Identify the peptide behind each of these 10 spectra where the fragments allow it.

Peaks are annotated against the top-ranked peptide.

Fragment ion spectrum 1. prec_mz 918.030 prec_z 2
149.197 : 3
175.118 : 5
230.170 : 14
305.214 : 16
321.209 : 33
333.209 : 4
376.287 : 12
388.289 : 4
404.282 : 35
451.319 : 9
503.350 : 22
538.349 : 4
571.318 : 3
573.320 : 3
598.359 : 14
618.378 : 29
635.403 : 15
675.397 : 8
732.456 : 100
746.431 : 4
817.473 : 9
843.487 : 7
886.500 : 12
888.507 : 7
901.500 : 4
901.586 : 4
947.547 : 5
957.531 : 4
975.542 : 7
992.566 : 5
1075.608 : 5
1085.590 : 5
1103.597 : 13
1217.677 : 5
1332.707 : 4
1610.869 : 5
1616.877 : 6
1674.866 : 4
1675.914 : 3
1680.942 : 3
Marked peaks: no ion series assigned
Candidate: unassigned
Observed mass: 1834.045 Da

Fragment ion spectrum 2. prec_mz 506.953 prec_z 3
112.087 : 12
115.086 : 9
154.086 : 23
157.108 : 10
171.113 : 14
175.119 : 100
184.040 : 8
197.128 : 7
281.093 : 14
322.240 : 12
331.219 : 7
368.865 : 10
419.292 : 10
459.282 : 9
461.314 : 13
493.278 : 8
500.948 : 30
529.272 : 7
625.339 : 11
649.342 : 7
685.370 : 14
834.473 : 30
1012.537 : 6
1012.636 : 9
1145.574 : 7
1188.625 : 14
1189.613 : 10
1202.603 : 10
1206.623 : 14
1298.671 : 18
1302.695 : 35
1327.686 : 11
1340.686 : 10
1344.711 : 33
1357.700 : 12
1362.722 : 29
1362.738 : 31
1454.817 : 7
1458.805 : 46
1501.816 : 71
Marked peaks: immonium R-NH3 (112.087), y1-H2O (157.108), y1 (175.119), y2 (331.219), p-H2O+++ (500.948), y6 (685.370), b6 (834.473), b10 (1188.625)
Candidate: [TMTpro]-GATSGRPAGERR (confidence 0.50)
Observed mass: 1517.837 Da

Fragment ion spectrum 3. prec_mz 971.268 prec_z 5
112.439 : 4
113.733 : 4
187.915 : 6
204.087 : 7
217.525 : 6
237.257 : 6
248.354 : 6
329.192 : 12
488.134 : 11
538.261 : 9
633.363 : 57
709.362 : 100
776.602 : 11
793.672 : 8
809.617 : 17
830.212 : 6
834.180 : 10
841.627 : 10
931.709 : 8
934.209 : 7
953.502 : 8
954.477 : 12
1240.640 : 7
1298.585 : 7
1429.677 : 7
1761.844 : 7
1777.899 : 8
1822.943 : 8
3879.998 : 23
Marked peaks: no ion series assigned
Candidate: no peptide assigned
Observed mass: 4851.304 Da

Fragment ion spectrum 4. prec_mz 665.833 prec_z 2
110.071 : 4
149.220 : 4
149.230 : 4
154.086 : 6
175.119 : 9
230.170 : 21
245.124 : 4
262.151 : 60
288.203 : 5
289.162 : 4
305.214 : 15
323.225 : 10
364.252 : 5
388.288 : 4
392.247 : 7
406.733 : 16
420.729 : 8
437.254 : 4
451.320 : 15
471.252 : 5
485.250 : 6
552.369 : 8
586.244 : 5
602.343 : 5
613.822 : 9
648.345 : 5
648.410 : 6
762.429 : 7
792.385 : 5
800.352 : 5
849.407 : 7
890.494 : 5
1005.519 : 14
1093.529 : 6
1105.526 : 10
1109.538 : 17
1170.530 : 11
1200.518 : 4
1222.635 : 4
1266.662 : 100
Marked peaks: no ion series assigned
Candidate: unknown
Observed mass: 1329.651 Da

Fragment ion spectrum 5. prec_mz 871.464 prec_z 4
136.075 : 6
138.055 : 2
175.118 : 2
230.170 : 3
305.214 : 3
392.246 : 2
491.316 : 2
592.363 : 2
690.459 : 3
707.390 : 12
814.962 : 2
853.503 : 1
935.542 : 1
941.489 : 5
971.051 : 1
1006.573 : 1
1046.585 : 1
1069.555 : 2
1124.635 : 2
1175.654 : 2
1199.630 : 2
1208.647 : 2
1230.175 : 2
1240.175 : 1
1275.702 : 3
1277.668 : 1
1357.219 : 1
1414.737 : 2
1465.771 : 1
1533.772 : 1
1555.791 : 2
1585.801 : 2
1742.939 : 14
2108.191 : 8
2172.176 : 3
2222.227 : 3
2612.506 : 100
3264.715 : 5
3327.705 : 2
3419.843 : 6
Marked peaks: immonium Y (136.075), y1 (175.118), tag ion (305.214), b1 (392.246), b2 (491.316), b3 (592.363), y3-CH4SO (690.459), b4 (707.390), b6 (941.489), b7 (1069.555), y16-CH4SO (2108.191), y16 (2172.176), y17-CH4SO (2222.227)
Candidate: [TMTpro]-SVTDYAQQNPAAQLPARQQEIDM[Oxidation]K[TMTpro]R (confidence 0.90)
Molecular formula: C136[13C]14H246N40[15N]4O48S
Cleavages seen: 8 of 24
Protein: Unconventional myosin-VI (Myo6, E9PVU0)
Position in protein: 1123-1147
Observed mass: 3481.827 Da

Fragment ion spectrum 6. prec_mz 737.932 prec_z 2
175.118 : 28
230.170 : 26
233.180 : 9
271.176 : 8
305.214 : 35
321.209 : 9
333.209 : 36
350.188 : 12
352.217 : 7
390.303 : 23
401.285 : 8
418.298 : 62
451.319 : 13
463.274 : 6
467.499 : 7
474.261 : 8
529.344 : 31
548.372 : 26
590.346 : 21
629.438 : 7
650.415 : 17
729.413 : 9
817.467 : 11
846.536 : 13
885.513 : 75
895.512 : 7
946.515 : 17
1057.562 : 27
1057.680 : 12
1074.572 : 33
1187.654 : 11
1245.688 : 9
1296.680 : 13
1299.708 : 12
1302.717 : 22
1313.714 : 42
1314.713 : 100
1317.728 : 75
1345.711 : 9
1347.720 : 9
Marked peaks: y1 (175.118), y2-NH3 (271.176), tag ion (305.214), a1 (390.303), y3 (401.285), b1 (418.298), y5 (529.344), b3 (590.346), p-NH3++ (729.413), b5 (817.467), y8 (885.513), b6 (946.515), y10 (1057.562), b8 (1074.572), b9 (1187.654)
Candidate: [TMTpro]-LGDLNEAGILR (confidence 0.90)
Molecular formula: C58[13C]7H112N16[15N]2O20
Cleavages seen: 7 of 10
Protein: Unconventional myosin-VIIa (Myo7a, P97479)
Position in protein: 73-83
Observed mass: 1473.849 Da

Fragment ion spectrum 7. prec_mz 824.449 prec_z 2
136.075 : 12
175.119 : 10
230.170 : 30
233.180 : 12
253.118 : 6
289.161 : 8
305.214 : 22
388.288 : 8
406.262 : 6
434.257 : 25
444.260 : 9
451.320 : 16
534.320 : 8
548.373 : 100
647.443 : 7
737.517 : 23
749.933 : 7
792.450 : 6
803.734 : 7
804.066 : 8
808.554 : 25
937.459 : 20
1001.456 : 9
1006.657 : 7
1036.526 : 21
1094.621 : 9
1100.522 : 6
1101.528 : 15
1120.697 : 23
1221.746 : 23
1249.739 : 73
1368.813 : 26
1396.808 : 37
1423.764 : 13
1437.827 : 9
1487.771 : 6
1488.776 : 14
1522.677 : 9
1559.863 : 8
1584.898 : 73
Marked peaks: no ion series assigned
Candidate: unassigned
Observed mass: 1646.883 Da

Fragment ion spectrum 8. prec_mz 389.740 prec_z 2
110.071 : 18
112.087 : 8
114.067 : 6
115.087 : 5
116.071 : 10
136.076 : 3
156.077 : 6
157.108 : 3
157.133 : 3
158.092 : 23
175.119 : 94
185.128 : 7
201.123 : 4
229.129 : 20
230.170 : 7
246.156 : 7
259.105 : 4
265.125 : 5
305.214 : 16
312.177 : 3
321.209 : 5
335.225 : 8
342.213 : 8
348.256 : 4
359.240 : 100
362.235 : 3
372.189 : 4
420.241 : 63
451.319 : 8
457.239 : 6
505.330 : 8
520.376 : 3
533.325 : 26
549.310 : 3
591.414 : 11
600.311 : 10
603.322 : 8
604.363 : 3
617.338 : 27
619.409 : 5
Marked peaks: no ion series assigned
Candidate: no peptide assigned
Observed mass: 777.465 Da

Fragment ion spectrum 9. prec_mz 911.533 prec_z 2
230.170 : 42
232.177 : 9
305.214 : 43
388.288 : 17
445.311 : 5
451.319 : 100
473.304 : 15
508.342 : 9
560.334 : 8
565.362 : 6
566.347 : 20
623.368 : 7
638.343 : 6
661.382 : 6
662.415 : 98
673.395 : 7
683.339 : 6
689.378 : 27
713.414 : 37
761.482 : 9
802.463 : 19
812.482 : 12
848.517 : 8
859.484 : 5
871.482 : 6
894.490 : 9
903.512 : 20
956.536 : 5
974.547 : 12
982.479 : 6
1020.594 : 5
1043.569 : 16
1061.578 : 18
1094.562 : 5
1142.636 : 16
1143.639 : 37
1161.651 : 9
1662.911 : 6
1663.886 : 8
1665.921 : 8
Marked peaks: no ion series assigned
Candidate: unidentified
Observed mass: 1821.051 Da

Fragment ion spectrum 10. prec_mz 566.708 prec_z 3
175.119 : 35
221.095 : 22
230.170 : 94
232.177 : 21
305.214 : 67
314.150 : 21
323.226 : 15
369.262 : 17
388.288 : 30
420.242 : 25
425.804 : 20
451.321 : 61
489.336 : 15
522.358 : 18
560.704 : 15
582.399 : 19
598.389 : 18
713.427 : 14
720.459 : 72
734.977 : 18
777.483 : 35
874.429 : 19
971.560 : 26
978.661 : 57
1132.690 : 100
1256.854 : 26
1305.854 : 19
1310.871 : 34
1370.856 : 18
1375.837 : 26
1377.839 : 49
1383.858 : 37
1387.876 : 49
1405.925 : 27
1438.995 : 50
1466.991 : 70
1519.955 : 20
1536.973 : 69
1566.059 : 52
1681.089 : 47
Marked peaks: tag ion (305.214), b1++ (369.262), b2++ (425.804), y1 (451.321), y2 (522.358), p-H2O+++ (560.704), y4 (720.459), b3 (978.661)
Candidate: [TMTpro]-K[TMTpro]LQPTAK[TMTpro] (confidence 0.65); alternatively [TMTpro]-K[TMTpro]AVATPAK[TMTpro] (confidence 0.05)
Another sequence also explains some of the peaks.
Observed mass: 1697.102 Da

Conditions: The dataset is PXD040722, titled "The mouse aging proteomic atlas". Origin (species): Mus musculus. Proteomic atlas of aging across eight mouse tissues (aorta, brain, heart, kidney, liver, lung, gastrocnemius muscle, abdominal skin) from male mice aged 6, 15, 24 and 30 months, with 4 biological replicates per age. Whole-tissue lysates and, for five tissues, a low-soluble protein-enriched fraction were analysed with TMT16plex labelling, so each multiplexed run combines all ages. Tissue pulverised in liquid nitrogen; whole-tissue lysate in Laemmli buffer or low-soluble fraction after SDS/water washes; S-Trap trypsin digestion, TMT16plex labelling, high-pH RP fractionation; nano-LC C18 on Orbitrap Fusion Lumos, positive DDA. Proteolytic enzyme: trypsin. Source instrument: Orbitrap Fusion Lumos.